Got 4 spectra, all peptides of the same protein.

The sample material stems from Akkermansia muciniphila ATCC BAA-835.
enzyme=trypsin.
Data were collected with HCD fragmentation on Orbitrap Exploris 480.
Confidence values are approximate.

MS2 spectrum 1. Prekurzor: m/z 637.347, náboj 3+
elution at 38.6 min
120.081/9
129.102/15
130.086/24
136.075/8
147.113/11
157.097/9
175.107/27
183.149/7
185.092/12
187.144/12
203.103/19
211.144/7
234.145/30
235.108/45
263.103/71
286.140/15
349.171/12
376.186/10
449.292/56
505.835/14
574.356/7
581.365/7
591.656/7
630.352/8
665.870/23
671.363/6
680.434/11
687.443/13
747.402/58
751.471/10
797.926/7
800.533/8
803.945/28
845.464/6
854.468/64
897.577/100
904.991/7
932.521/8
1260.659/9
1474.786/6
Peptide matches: {"TTTLYAALREINTIDSK": 0.99}
Interpreted peaks:
ion	m/z
y15^2	854.47
y13^2	747.40
YA internal	235.11
y2	234.15
y14^2	803.95
a2	175.11
y1-NH3	130.09
y12^2	665.87
b2	203.10
b3-H2O	286.14
y1-H2O	129.10
b2-H2O	185.09
y3	349.17
y1	147.11
y11^2	630.35
Y immonium	136.08
y16^2	904.99
y15-H2O^2	845.46
Apparently also in the isolation window: DFLPLLEKVAK, charge 2, m/z 636.88; its peaks: b2 263.10, b3 376.19, y5 574.36, y6 687.44, y8 897.58

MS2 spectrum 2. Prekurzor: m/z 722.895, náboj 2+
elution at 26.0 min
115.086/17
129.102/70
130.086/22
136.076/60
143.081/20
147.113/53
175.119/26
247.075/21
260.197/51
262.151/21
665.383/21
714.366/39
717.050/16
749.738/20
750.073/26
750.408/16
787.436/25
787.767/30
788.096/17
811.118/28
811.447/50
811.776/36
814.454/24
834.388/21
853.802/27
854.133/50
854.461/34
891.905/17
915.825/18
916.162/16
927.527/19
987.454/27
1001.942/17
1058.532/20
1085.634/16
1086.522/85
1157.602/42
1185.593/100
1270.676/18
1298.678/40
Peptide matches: {"DMITDRAPSVVLK": 0.99}
Interpreted peaks:
ion	m/z
b11	1185.59
b10	1086.52
y1-H2O	129.10
y1	147.11
y2	260.20
a11	1157.60
b12	1298.68
b9	987.45
y1-NH3	130.09
y12^2	665.38
b2	247.08
a10	1058.53
a12	1270.68
y10	1085.63

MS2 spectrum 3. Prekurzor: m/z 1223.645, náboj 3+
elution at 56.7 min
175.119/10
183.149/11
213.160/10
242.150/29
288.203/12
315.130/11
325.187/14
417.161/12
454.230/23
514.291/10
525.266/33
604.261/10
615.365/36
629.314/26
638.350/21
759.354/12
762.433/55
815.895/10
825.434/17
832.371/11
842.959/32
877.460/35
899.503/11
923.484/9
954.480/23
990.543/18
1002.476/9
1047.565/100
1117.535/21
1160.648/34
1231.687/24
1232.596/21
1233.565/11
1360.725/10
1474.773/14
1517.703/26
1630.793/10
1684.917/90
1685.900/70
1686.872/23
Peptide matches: {"VLTAEDPVEYDIDGIIQIPINEAIGLDFPMVLR": 0.99}
Interpreted peaks:
ion	m/z
y9	1047.57
y15	1684.92
y6	762.43
y5	615.37
y7	877.46
y10	1160.65
PINEA internal	525.27
y15^2	842.96
IQ internal	242.15
b14	1517.70
b6	629.31
y11	1231.69
PINE internal	454.23
b9	954.48
b10	1117.54
PINEAI internal	638.35
y8	990.54
b8	825.43
y13	1474.77
PIN internal	325.19
TAED internal	417.16
y2	288.20
y16^2	899.50
NEA internal	315.13
b5	514.29
PVEYD internal	604.26
b15	1630.79
b2	213.16
y12	1360.73
y1	175.12

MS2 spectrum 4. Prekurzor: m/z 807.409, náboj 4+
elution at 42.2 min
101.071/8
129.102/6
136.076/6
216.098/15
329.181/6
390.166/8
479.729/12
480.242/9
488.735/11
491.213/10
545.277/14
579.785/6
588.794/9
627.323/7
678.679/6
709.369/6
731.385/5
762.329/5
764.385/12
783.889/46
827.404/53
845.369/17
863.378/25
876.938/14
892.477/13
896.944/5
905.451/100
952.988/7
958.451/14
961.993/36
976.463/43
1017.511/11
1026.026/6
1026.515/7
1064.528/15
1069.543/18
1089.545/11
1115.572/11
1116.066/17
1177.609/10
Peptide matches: {"TPYEPSSTILSQLGVSPYELGDKHFFTGR": 0.90, "PTYEPSSTILSQLGVSPYELGDKHFFTGR": 0.05}
Interpreted peaks (best match):
ion	m/z
y16^2	905.45
y14^2	827.40
y13^2	783.89
b9	976.46
y17^2	961.99
b8	863.38
y19^2	1069.54
b8-H2O	845.37
SQ internal	216.10
y9	1064.53
b9-H2O	958.45
y15^2	876.94
y7	892.48
y6	764.39
b10	1089.55
y18-NH3^2	1017.51
y10	1177.61
b4	491.21
PYE internal	390.17
Q immonium	101.07
y5	627.32
y17-H2O^2	952.99
LSQ internal	329.18
y18^2	1026.03
Y immonium	136.08
y16-NH3^2	896.94
b7	762.33

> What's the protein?
Type II secretion system protein E (Amuc_1585, B2ULL8).

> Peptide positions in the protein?
TTTLYAALREINTIDSK (320-336), VLTAEDPVEYDIDGIIQIPINEAIGLDFPMVLR (337-369), TPYEPSSTILSQLGVSPYELGDKHFFTGR (451-479), DMITDRAPSVVLK (507-519).

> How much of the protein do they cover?
A total of 92 of 552 residues (17%).